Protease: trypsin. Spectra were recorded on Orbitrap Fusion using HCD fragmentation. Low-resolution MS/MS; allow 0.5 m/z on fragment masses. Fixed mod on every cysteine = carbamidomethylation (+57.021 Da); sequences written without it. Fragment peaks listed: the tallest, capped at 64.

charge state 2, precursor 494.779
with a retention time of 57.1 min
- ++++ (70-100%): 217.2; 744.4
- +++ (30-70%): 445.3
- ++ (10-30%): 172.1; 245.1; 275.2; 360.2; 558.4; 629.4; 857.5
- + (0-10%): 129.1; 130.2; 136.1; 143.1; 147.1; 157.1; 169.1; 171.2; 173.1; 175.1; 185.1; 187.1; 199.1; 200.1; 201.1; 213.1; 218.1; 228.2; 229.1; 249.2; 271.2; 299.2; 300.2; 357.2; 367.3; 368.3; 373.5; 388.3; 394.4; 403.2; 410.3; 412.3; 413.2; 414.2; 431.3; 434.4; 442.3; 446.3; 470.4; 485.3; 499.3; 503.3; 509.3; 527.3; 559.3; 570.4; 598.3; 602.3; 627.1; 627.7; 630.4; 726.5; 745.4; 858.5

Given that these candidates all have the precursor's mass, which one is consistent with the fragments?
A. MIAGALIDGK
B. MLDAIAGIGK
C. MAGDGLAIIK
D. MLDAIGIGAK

Choose D, MLDAIGIGAK.

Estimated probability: 0.99
Labelled peaks:
129.1	y1-H2O
147.1	y1
201.1	y2-NH3
217.2	a2
218.1	y2
228.2	b2-NH3
245.1	b2
275.2	y3
360.2	b3
388.3	y4
431.3	b4
445.3	y5
446.3	y5 13C
558.4	y6
559.3	y6 13C
629.4	y7
630.4	y7 13C
726.5	y8-H2O
744.4	y8
745.4	y8 13C
857.5	y9
858.5	y9 13C